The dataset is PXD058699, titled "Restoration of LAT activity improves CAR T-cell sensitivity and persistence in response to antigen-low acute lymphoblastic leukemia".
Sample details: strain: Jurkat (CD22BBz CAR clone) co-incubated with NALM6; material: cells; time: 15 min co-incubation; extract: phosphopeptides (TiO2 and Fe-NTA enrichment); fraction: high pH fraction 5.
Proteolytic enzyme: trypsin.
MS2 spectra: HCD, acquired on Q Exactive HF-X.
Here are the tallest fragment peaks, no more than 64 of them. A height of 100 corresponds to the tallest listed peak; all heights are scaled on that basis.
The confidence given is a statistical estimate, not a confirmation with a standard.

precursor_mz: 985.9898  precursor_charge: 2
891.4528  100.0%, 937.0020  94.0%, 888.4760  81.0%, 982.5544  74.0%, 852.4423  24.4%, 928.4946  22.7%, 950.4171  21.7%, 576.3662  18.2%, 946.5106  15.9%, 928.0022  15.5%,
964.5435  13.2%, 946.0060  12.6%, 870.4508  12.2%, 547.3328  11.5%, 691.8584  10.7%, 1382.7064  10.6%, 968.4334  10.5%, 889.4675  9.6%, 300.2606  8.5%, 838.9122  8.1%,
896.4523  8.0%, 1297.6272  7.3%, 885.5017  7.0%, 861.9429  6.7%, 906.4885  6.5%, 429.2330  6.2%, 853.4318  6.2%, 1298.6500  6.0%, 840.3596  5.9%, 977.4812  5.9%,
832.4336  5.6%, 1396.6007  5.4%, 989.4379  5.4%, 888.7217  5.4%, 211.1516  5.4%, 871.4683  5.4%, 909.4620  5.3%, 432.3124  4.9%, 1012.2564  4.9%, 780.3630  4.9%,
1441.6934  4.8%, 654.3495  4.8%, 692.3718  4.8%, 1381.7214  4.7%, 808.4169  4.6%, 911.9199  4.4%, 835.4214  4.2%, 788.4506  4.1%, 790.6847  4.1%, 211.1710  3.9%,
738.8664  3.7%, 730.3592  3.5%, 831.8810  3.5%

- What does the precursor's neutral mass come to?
  It comes to 1969.965 Da, via (m/z − 1.00728) × 2.

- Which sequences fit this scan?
  HER(+6.02)PAGPGT(+79.97)PPPDSGPLAK(+4.03)
Probability: 99%

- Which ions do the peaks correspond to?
  429.2330 = b3 | 432.3124 = y4 | 576.3662 = y6 | 654.3495 = b6 | 788.4506 = y8 | 808.4169 = b8 | 861.9429 = b18-98^2 | 885.5017 = y9 | 891.4528 = b9-98 | 937.0020 = prec-98^2 | 964.5435 = y10-18 | 977.4812 = prec-17^2 | 982.5544 = y10 | 989.4379 = b9 | 1297.6272 = b13-98 | 1441.6934 = b15-98

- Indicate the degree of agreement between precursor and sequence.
  Compared with the calculated m/z (985.9901), the error amounts to -0.3 ppm.